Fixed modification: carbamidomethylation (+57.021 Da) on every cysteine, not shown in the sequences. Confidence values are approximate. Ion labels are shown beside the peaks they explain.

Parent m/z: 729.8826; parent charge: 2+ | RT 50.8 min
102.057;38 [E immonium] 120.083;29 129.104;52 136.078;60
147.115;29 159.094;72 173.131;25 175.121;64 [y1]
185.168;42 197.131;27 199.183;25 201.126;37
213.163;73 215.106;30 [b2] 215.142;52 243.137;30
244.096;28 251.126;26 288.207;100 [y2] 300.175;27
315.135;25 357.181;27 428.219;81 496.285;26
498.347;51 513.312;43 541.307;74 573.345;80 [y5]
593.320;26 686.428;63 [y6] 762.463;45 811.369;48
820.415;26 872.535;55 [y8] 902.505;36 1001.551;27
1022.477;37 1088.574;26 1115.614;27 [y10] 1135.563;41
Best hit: VDENESVIGIDIR
Assignment confidence: 0.99
Close rivals: none in contention
PTMs: none
Elemental formula: C61H103N17O24
Error: +9.9 ppm
Explained intensity: 26%
Backbone bonds with an ion: 7 of 12
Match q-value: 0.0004
Measured neutral mass: 1457.751 Da

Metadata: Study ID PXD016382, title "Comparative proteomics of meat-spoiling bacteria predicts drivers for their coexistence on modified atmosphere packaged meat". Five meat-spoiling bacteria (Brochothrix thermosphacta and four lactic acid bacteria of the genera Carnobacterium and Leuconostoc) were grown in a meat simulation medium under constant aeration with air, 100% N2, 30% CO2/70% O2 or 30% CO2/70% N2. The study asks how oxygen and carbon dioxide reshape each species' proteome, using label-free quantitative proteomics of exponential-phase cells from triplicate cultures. Digested with trypsin. Spectra were acquired by HCD fragmentation; the instrument was Q Exactive HF-X.